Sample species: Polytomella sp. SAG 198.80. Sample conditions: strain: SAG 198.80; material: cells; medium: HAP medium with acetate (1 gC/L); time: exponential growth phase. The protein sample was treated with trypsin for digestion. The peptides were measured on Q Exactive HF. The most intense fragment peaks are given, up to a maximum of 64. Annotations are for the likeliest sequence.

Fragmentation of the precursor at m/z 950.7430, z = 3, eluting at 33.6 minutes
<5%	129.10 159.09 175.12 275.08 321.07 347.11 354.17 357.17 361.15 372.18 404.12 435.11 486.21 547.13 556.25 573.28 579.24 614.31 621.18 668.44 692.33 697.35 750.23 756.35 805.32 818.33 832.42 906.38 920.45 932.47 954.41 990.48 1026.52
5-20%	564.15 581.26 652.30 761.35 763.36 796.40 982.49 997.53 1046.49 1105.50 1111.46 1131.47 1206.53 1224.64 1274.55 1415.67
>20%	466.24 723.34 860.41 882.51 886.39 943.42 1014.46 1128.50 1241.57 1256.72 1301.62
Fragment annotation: 175.12: y1 +R, 466.24: y4 +GYA, 581.26: y5 +D, 652.30: y6 +A, 723.34: y7 +A, 886.39: y8 +Y, 943.42: y9 +G, 1014.46: y10 +A, 1128.50: y11 +N, 1241.57: y12 +L, 372.18: b3 +NKE, 614.31: b5 +LE, 761.35: b6 +M(ox), 860.41: b7 +V, 1046.49: b8 +W, 1206.53: b9 +C(cam), 805.32: b12++ +C(cam)NE, 1111.46: y11-NH3, 354.17: b3-H2O, 982.49: b8-CH4SO, 832.42: a7, 275.08: internal C(cam)N, 321.07: internal C(cam)C(cam), 347.11: internal WC(cam), 357.17: internal NEL, 404.12: internal C(cam)NE, 435.11: internal C(cam)C(cam)N, 564.15: internal C(cam)C(cam)NE, 621.18: internal WC(cam)C(cam)N, 159.09: immonium W
Best match: NKELEM(ox)VWC(cam)C(cam)NELNAGYAADGYAR 0.99
Modifications: oxidation on M6, carbamidomethylation on C9 and carbamidomethylation on C10; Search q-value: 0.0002; Source protein: pyruvate decarboxylase (PPAR00522_LOCUS19080, A0A7S0VED7); Residues: 40-63; Observed mass: 2849.207 Da; Residues whose order the peaks leave open: N1-E3, L4-E5, C10-E12, G21-A23